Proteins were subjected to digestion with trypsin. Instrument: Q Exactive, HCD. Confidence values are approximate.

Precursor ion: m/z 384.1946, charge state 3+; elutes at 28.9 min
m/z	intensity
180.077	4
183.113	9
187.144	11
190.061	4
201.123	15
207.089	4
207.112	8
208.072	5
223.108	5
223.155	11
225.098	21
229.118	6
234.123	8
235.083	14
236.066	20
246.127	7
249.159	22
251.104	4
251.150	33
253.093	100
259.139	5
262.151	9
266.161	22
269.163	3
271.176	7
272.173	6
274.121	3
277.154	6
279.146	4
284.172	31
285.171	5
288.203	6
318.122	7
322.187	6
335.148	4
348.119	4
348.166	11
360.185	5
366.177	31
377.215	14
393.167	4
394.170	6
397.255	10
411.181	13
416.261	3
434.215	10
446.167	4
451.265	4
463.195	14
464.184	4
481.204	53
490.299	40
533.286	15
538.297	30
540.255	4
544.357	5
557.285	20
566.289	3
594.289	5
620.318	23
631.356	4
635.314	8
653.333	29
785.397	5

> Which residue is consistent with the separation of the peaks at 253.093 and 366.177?
The gap amounts to 113.084; the matching residue is leucine or isoleucine (L/I) at residue mass 113.084.

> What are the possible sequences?
DHIDIC[Carbamidomethyl]LHK (confident)

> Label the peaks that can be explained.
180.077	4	none
183.113	9	none
187.144	11	none
190.061	4	none
201.123	15	int ID-CO
207.089	4	none
207.112	8	none
208.072	5	none
223.108	5	none
223.155	11	int HI-CO
225.098	21	a2
229.118	6	int ID
234.123	8	none
235.083	14	b2-H2O
236.066	20	none
246.127	7	int IC[Carbamidomethyl]-CO
249.159	22	none
251.104	4	none
251.150	33	int HI
253.093	100	b2
259.139	5	none
262.151	9	none
266.161	22	y2-H2O
269.163	3	none
271.176	7	none
272.173	6	none
274.121	3	int IC[Carbamidomethyl]
277.154	6	none
279.146	4	y4++
284.172	31	y2
285.171	5	none
288.203	6	none
318.122	7	none
322.187	6	none
335.148	4	none
348.119	4	none
348.166	11	b3-H2O
360.185	5	none
366.177	31	b3
377.215	14	none
393.167	4	none
394.170	6	none
397.255	10	y3
411.181	13	int C[Carbamidomethyl]LH
416.261	3	none
434.215	10	none
446.167	4	none
451.265	4	none
463.195	14	b4-H2O
464.184	4	none
481.204	53	b4
490.299	40	none
533.286	15	none
538.297	30	none
540.255	4	y4-NH3
544.357	5	none
557.285	20	y4
566.289	3	none
594.289	5	b5
620.318	23	none
631.356	4	none
635.314	8	none
653.333	29	none
785.397	5	y6

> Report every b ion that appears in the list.
b2, b3, b4 and b5.

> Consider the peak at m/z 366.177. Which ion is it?
Identity of m/z 366.177: b3 - the first 3 residues (DHI), charge 1+.

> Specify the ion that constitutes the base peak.
m/z 253.093: b2, the first 2 residues (DH), charge 1+.